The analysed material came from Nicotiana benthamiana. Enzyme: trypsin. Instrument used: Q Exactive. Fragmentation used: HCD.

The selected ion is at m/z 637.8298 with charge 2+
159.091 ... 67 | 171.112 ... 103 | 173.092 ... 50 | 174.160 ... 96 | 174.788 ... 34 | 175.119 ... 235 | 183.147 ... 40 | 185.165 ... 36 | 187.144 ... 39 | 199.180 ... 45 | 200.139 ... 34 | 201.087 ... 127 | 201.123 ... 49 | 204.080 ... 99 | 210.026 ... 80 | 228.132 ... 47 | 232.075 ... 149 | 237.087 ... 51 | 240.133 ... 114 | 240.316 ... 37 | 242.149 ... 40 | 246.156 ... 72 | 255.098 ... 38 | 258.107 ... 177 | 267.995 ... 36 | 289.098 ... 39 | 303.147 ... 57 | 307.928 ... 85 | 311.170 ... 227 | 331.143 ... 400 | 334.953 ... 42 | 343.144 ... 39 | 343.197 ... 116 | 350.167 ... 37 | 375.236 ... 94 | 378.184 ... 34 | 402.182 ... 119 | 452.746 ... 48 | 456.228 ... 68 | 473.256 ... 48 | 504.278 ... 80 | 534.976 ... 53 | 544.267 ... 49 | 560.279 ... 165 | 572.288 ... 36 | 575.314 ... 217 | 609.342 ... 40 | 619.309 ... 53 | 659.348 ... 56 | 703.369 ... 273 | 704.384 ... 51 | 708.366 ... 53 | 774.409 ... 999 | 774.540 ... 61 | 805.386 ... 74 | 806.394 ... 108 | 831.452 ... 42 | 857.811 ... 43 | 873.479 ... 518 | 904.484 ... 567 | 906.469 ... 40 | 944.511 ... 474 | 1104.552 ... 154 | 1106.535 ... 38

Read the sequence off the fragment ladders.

The precursor, m/z 637.8298 with charge state 2+, has neutral mass 1273.645 Da.

Here is the y series, read from the C-terminus and starting from water plus a proton (19.018):
y1 175.119: +156.101 = R
y3 375.236: +200.117 = perhaps L/I + S, or T + V (order unknown)
y4 504.278: +129.042 = E
y5 575.314: +71.036 = A
y6 703.369: +128.055 = Q
y7 774.409: +71.040 = A
y8 873.479: +99.070 = V
y9 944.511: +71.032 = A
y10 1104.552: +160.041 = C(+57.02)
Remainder from the last y ion to MH+: 170.10 = perhaps A + V, or G + L/I (order unknown)

b ions: N-terminus first, starting mass one proton (1.007):
b2 171.112: +170.105 = perhaps A + V, or G + L/I (order unknown)
b3 331.143: +160.031 = C(+57.02)
b4 402.182: +71.039 = A
b6 572.288: +170.106 = perhaps A + V, or G + L/I (order unknown)

The steps fix [gap 170.105]C[+57.0215]AVAQAE[gap 200.117]R, where a mass stands for residues that they leave open.

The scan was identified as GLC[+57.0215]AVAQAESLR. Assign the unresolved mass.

GL weighs 170.106, for the gap of 170.105.
SL weighs 200.116, for the gap of 200.117.
Calculated mass 1273.645 Da; observed 1273.645 Da.

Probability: 99%
Assignments: y1+ at 175.119; y3+ at 375.236; y4+ at 504.278; y5+ at 575.314; y6+ at 703.369; y7+ at 774.409; y8+ at 873.479; y9+ at 944.511; y10+ at 1104.552; b2+ at 171.112; b3+ at 331.143; b4+ at 402.182; b6+ at 572.288; y10-NH3++ at 544.267; a3+ at 303.147; internal AE-CO at 173.092; internal AE at 201.087; internal SL at 201.123; internal C[+57.0215]A-CO at 204.080; internal C[+57.0215]A at 232.075; internal AVA at 242.149